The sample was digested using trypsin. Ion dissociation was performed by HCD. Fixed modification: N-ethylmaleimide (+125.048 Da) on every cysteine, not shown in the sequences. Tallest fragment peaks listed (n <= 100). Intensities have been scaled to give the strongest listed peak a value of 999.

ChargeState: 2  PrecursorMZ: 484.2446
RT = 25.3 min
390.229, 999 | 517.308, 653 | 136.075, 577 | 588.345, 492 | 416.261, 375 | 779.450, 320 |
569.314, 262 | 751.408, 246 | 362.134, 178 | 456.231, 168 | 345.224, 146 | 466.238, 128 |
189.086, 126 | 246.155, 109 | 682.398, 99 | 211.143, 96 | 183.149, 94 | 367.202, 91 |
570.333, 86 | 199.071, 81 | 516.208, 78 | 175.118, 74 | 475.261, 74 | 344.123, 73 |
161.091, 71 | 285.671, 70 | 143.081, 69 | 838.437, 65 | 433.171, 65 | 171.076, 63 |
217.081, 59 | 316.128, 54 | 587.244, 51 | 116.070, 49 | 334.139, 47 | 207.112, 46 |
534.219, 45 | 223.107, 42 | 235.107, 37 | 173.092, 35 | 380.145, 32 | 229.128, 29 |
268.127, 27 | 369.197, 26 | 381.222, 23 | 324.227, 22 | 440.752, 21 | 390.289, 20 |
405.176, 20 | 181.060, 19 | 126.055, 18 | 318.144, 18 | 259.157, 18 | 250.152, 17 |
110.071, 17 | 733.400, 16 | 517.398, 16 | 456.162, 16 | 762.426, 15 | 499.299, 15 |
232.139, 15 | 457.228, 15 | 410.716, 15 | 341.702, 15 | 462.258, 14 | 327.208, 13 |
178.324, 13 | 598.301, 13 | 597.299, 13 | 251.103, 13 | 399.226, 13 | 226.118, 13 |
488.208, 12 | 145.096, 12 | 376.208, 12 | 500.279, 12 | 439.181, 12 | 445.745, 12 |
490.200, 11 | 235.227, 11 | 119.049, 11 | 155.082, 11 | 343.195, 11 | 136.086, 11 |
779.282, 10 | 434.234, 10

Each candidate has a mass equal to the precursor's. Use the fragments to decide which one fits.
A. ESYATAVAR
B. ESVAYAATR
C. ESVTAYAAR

The peptide is ESYATAVAR (A). Number of matched b and y ions: 12 for A, 5 for B and 6 for C.

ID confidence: very strong
Ions assigned: imm. Y = 136.075; int(AT-CO) = 145.096; int(AT-H2O) = 155.082; int(AT) = 173.092; y1 = 175.118; a2 = 189.086; b2-H2O = 199.071; int(YA-CO) = 207.112; b2 = 217.081; int(SY-CO) = 223.107; y2-NH3 = 229.128; int(YA) = 235.107; y2 = 246.155; y5-H2O++ = 250.152; int(SY) = 251.103; y5++ = 259.157; y6-H2O++ = 285.671; int(ATAV) = 343.195; y3 = 345.224; b3-H2O = 362.134; y7-H2O++ = 367.202; y7++ = 376.208; b3 = 380.145; y8-H2O++ = 410.716; y4 = 416.261; b4-H2O = 433.171; y5-H2O = 499.299; y5-NH3 = 500.279; y5 = 517.308; b5-H2O = 534.219; y6-H2O = 570.333; y6 = 588.345; y7-H2O = 733.400; y7 = 751.408; y8 = 838.437